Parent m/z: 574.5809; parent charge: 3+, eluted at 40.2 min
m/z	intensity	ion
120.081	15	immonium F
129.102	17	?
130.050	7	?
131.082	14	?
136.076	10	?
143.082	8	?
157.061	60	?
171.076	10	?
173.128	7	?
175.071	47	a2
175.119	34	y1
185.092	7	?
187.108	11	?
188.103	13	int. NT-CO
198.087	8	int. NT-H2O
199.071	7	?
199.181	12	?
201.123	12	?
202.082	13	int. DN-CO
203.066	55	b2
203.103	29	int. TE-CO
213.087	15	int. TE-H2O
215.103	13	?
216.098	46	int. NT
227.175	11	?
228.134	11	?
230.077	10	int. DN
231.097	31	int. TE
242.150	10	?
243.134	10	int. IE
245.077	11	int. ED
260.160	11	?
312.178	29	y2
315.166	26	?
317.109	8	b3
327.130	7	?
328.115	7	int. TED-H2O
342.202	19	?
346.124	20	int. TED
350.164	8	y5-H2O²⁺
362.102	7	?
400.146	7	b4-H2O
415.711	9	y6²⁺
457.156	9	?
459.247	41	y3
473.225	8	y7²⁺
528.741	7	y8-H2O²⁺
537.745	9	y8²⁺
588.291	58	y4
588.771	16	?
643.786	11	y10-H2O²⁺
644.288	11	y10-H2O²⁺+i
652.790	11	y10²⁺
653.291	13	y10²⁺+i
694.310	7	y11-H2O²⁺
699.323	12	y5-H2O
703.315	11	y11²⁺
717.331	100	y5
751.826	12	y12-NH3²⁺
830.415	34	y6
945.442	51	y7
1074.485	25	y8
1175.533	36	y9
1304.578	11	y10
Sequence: SDNTETEDIEEFHR (prob. 99%)
Calculated mass: 1720.7176 Da | Bond coverage: 12 of 13 | Protein: Vitellogenin-2 (vit-2, P05690) | Neutral mass: 1720.721 Da

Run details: Sample organism: Caenorhabditis elegans. Study of how proteasome loss changes ubiquitinated peptides in young adult Caenorhabditis elegans. Day-5 adult worms were fed control vector RNAi or rpn-6 RNAi, and diGly-modified peptides were enriched and quantified label-free. Sample conditions: material: whole worms; genotype: wild type; time: day 5 of adulthood; extract: diGly (K-ε-GG) peptide enrichment; treatment: vector RNAi (control). Proteins were cut into peptides with trypsin. For these measurements the instrument was Q Exactive HF and fragmentation was done by HCD.